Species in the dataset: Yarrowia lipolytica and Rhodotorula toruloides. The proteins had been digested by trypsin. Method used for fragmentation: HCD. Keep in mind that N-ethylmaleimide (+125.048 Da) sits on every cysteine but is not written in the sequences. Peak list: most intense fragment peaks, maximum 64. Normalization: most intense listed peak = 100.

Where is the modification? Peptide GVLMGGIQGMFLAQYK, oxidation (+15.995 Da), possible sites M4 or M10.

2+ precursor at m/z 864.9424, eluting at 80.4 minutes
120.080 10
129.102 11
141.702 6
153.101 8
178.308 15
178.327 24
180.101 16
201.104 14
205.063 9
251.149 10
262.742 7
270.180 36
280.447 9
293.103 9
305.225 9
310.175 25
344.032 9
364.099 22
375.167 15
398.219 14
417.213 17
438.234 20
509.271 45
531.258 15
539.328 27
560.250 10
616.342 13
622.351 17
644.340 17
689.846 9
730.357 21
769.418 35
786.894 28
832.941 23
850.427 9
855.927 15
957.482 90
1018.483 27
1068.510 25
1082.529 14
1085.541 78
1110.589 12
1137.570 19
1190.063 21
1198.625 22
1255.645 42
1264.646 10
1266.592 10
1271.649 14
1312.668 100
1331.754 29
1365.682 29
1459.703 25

For y8 at 957.482, y9 at 1085.541 and y12 at 1312.668, M4 gives a match and placement on M10 gives none. Site assignment: M4 (GVLM(ox)GGIQGMFLAQYK).

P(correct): 99%
Assigned peaks: [(120.080, "immonium F"), (129.102, "a2"), (205.063, "int. M(ox)G"), (270.180, "b3"), (310.175, "y2"), (375.167, "int. LM(ox)GG"), (417.213, "b4"), (438.234, "y3"), (509.271, "y4"), (531.258, "b6"), (616.342, "a7"), (622.351, "y5"), (644.340, "b7"), (730.357, "y13^2"), (769.418, "y6"), (786.894, "y14^2"), (832.941, "prec-CH4SO^2"), (957.482, "y8"), (1068.510, "y9-NH3"), (1085.541, "y9"), (1198.625, "y10"), (1255.645, "y11"), (1312.668, "y12"), (1459.703, "y13")]